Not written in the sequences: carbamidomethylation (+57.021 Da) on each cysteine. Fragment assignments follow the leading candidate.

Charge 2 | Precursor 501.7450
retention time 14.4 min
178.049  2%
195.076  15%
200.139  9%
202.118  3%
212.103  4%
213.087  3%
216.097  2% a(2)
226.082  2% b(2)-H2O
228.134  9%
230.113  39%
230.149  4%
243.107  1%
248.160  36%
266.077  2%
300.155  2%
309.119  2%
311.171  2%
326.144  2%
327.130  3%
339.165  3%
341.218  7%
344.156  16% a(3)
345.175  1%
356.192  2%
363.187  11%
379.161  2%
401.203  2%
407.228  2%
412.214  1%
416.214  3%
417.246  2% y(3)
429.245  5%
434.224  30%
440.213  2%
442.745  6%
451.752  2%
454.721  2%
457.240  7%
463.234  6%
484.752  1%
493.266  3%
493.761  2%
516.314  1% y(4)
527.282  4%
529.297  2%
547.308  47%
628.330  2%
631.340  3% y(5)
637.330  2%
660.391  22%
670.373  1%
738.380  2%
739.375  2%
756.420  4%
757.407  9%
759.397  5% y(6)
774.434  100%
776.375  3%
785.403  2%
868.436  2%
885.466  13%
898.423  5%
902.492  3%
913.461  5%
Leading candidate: NEQDVLER (strong, 90%)
Mods: none
Formula: C40H67N13O17
Calculated mass: 1001.4778 Da
Intensity explained: 6%
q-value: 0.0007
Protein: Serine/threonine protein kinase KIN1 (KIN1, P13185)
Position in protein: 170-177
Species: Saccharomyces cerevisiae
Likely also present: TQNIIADTK [z=2] - b(2) 230.113, y(2) 248.160, y(3) 363.187, y(4) 434.224, b(4) 457.240, y(5) 547.308, y(6) 660.391, y(7) 774.434, y(8) 902.492

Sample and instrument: Taxonomy: Saccharomyces cerevisiae. Conditions of this sample: strain: BY4741; material: isolated vacuoles; genotype: vps35 deletion; time: stationary phase. The proteins underwent trypsin digestion. Fragmentation was carried out by HCD, with Orbitrap Eclipse as the instrument.